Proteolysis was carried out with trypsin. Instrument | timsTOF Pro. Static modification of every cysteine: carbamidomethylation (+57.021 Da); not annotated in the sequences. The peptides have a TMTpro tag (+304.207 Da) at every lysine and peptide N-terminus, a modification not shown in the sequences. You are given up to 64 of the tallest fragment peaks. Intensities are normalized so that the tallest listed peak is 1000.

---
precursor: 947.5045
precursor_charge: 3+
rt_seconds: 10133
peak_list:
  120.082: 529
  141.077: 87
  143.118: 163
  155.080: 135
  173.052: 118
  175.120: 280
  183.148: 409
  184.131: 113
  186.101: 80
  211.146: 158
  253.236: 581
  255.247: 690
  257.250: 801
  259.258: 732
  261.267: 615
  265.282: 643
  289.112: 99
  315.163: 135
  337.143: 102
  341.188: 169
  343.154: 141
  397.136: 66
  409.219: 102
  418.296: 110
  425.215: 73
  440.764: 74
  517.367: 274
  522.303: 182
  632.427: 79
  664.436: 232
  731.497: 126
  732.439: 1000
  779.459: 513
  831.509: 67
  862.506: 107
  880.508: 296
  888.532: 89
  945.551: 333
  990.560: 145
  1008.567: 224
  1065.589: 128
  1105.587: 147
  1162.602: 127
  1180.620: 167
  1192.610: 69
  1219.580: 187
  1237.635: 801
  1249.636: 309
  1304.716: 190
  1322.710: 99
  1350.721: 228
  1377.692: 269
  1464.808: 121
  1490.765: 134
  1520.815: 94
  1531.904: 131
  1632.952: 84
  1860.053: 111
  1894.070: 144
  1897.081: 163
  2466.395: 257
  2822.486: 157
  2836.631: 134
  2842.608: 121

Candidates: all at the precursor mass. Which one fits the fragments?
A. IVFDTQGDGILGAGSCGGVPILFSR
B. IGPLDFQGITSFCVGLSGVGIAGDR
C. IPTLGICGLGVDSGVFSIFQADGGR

The answer is A. Count the b and y ions that match: 23 for A, 2 for B and 2 for C.

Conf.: 99%
Marked peaks: 732.439 y(6); 1237.635 b(9); 120.082 imm. F; 779.459 b(4); 183.148 int(PI-CO); 945.551 y(9); 1249.636 y(12); 880.508 b(5); 175.120 y(1); 517.367 b(2); 1377.692 y(14); 664.436 b(3); 1350.721 b(10); 1008.567 b(6); 522.303 y(4); 1180.620 b(8); 211.146 int(PI); 1105.587 y(10); 990.560 b(6)-H2O; 1490.765 y(15); 1065.589 b(7); 1162.602 b(8)-H2O; 418.296 b(1); 862.506 b(5)-H2O; 409.219 y(3); 1520.815 b(12); 888.532 y(8); 1192.610 y(11); 831.509 y(7)